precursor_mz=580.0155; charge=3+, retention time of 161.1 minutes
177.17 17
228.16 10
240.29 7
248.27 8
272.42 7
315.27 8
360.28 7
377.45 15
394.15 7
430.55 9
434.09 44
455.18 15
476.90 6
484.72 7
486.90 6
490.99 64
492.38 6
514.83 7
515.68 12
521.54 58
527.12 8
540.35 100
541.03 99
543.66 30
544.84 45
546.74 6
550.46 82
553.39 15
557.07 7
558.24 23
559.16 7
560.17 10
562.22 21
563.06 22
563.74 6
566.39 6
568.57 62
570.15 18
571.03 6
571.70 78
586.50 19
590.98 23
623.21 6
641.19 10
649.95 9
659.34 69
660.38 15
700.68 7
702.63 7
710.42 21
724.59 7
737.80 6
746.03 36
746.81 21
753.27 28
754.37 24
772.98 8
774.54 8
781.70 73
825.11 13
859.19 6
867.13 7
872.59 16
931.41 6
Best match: [TMT6plex]-TVLPLLNVTPAAAASA, probability 99%
PTMs: a TMT 6/10/11-plex tag on the N-terminus
Precursor mass error: +0.4 ppm
Backbone bonds with an ion: 9 of 15
Organism: Paratrimastix pyriformis
Neutral mass: 1737.025 Da
Annotation:
177.17 17 y2
228.16 10 ?
240.29 7 ?
248.27 8 y3
272.42 7 ?
315.27 8 ?
360.28 7 ?
377.45 15 b5++
394.15 7 ?
430.55 9 ?
434.09 44 b6++
455.18 15 ?
476.90 6 ?
484.72 7 ?
486.90 6 ?
490.99 64 b7++
492.38 6 ?
514.83 7 ?
515.68 12 ?
521.54 58 ?
527.12 8 ?
540.35 100 b8++
541.03 99 ?
543.66 30 ?
544.84 45 ?
546.74 6 ?
550.46 82 ?
553.39 15 ?
557.07 7 ?
558.24 23 y7
559.16 7 y7 isotope
560.17 10 ?
562.22 21 ?
563.06 22 ?
563.74 6 ?
566.39 6 ?
568.57 62 ?
570.15 18 ?
571.03 6 ?
571.70 78 ?
586.50 19 ?
590.98 23 b9++
623.21 6 ?
641.19 10 ?
649.95 9 ?
659.34 69 y8
660.38 15 y8 isotope
700.68 7 ?
702.63 7 ?
710.42 21 b12++
724.59 7 ?
737.80 6 ?
746.03 36 b13++
746.81 21 ?
753.27 28 ?
754.37 24 ?
772.98 8 ?
774.54 8 ?
781.70 73 b14++
825.11 13 b15++
859.19 6 ?
867.13 7 ?
872.59 16 y10
931.41 6 ?

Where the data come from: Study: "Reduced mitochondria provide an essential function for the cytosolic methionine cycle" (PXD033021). The biological material was derived from Paratrimastix pyriformis. The sample: material: cells; tmt channels: differential centrifugation subcellular fractions (LOPIT). Enzyme used for proteolysis: trypsin. Run on Orbitrap Fusion, fragmented with CID. Fragments were measured at unit resolution, so match them within 0.5 m/z.